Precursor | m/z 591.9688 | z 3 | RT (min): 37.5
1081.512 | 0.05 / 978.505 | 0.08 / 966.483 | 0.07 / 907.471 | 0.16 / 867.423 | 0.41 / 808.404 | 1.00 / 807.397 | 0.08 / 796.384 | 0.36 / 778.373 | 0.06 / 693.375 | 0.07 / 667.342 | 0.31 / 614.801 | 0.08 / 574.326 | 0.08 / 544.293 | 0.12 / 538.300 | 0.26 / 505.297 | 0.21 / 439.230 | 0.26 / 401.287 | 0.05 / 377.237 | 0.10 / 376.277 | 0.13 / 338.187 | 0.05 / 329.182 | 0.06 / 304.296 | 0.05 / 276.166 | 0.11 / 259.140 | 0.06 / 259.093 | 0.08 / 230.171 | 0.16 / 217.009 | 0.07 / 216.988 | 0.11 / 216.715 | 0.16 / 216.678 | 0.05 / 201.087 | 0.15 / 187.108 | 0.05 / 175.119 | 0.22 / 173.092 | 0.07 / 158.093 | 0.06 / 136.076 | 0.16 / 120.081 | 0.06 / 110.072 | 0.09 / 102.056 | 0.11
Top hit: (+229.16)-FQSTDVAEEVYTR [0.99]
Formula: C75[13C]4H121N18[15N]O27
Precursor error: +3.5 ppm
Intensity explained: 80%
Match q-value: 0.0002
Protein match: Guanine deaminase (Gda, Q9WTT6)
Residues: 114-126
Protein's organism: Rattus norvegicus
Measured neutral mass: 1772.885 Da
Stretches of unproven order: S3-T4
Fragment assignments:
1081.512 | 0.05 [y9] / 978.505 | 0.08 [b7] / 966.483 | 0.07 [y8] / 907.471 | 0.16 [b6] / 867.423 | 0.41 [y7] / 808.404 | 1.00 [b5] / 807.397 | 0.08 [unassigned] / 796.384 | 0.36 [y6] / 778.373 | 0.06 [y6-H2O] / 693.375 | 0.07 [b4] / 667.342 | 0.31 [y5] / 614.801 | 0.08 [unassigned] / 574.326 | 0.08 [b3-H2O] / 544.293 | 0.12 [unassigned] / 538.300 | 0.26 [y4] / 505.297 | 0.21 [b2] / 439.230 | 0.26 [y3] / 401.287 | 0.05 [unassigned] / 377.237 | 0.10 [b1] / 376.277 | 0.13 [unassigned] / 338.187 | 0.05 [unassigned] / 329.182 | 0.06 [unassigned] / 304.296 | 0.05 [unassigned] / 276.166 | 0.11 [y2] / 259.140 | 0.06 [y2-NH3] / 259.093 | 0.08 [internal EE] / 230.171 | 0.16 [tag ion] / 217.009 | 0.07 [unassigned] / 216.988 | 0.11 [unassigned] / 216.715 | 0.16 [unassigned] / 216.678 | 0.05 [unassigned] / 201.087 | 0.15 [internal AE] / 187.108 | 0.05 [unassigned] / 175.119 | 0.22 [y1] / 173.092 | 0.07 [internal AE-CO] / 158.093 | 0.06 [y1-NH3] / 136.076 | 0.16 [immonium Y] / 120.081 | 0.06 [immonium F] / 110.072 | 0.09 [unassigned] / 102.056 | 0.11 [immonium E]

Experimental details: Taxonomy: Rattus norvegicus. Conditions of this sample: material: adenohypophysis; multiplexed conditions: negative control and GnRH (gonadorelin) treated. Digestion enzyme: trypsin. Acquired on Q Exactive HF with HCD.